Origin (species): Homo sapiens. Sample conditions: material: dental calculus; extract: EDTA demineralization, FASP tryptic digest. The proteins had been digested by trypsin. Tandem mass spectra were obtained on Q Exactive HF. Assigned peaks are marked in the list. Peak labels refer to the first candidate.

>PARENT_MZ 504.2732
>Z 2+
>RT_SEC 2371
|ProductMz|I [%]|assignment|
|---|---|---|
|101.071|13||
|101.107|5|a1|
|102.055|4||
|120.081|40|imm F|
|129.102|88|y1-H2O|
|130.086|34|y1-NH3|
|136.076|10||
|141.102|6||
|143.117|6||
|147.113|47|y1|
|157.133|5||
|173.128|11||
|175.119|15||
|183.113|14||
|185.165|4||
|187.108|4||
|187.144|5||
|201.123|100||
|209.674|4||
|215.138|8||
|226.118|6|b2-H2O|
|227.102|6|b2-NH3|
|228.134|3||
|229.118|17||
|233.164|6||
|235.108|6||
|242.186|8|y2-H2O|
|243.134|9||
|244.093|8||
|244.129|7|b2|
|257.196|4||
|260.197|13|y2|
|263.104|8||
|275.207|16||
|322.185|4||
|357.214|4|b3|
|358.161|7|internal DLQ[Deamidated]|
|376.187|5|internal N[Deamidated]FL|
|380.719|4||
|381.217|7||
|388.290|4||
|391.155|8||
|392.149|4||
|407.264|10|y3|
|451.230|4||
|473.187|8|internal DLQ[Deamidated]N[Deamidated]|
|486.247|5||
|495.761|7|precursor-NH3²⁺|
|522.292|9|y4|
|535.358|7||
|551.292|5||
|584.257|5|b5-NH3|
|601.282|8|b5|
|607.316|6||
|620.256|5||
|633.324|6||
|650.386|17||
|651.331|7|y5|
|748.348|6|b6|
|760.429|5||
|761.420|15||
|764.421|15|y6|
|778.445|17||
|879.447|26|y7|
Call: KDLQ[Deamidated]N[Deamidated]FLK, 0.99
Molecular formula: C46H74N10O15
Calculated mass: 1006.5335 Da
Matched intensity: 48%
Backbone bonds with an ion: 7 of 7
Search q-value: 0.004
Protein match: Protein S100-A9 (S100A9, P06702)
Observed mass: 1006.532 Da
Residues whose order the peaks leave open: none